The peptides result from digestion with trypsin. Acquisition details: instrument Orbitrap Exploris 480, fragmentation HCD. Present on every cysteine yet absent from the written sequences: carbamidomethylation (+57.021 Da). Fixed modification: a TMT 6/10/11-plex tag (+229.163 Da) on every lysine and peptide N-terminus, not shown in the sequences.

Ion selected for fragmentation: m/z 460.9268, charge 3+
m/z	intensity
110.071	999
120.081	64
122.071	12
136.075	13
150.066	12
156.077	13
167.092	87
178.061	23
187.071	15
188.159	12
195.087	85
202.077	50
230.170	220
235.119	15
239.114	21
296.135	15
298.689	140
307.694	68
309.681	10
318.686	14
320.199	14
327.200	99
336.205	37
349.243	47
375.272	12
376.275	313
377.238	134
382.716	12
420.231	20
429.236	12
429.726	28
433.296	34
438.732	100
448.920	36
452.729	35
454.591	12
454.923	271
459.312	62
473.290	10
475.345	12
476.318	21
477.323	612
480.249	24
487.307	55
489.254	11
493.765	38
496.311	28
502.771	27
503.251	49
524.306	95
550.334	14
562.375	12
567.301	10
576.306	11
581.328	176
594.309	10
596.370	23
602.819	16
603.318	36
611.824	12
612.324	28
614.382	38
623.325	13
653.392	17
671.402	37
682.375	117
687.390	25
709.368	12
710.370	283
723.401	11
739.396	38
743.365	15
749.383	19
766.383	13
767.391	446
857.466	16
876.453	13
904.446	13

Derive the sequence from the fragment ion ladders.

With a charge of 3+, the precursor at m/z 460.9268 amounts to 1379.759 Da as a neutral molecule.

The y ions, taken from the C-terminus, build up from water plus a proton (19.018):
y1 376.275: +357.257 = K(+229.16)
y2 477.323: +101.048 = T
y3 614.382: +137.059 = H
y4 671.402: +57.020 = G
y(n) 857.466: +186.064 = a gap that fits W, or A + D, or E + G (order open)
Remainder from the last y ion to MH+: 523.30 = maybe F + F, after taking off the terminal +229.16

b series, N-terminal end first, starting from the mass of a proton (1.007):
b1 377.238: +376.231 = F with the terminal +229.16
b2 524.306: +147.068 = F
b3 581.328: +57.022 = G
b4 710.370: +129.042 = E
b5 767.391: +57.021 = G
b6 904.446: +137.055 = H
The whole peptide (MH+ - H2O) lies 458.31 above the last b ion, matching a gap that fits K(+229.16) + T (order open)

This spectrum was matched to FFGEGHTK, which has a computed mass of 1379.760 Da.

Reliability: firm
Fragment assignments: 110.071: imm H | 477.323: y2 | 767.391: b5 | 376.275: y1 | 710.370: b4 | 454.923: precursor-H2O³⁺ | 230.170: tag ion | 581.328: b3 | 298.689: y3-H2O²⁺ | 377.238: b1 | 682.375: a4 | 327.200: y4-H2O²⁺ | 524.306: b2 | 167.092: internal GH-CO | 195.087: internal GH | 307.694: y3²⁺ | 120.081: imm F | 459.312: y2-H2O | 503.251: b7²⁺ | 349.243: a1 | 739.396: a5 | 614.382: y3 | 493.765: y7-H2O²⁺ | 336.205: y4²⁺ | 671.402: y4 | 452.729: b6²⁺ | 496.311: a2 | 502.771: y7²⁺ | 596.370: y3-H2O | 239.114: internal HT | 420.231: y6-H2O²⁺ | 749.383: b5-H2O | 653.392: y4-H2O | 857.466: y6 | 187.071: internal GE | 296.135: internal GHT | 904.446: b6 | 876.453: a6 | 429.236: y6²⁺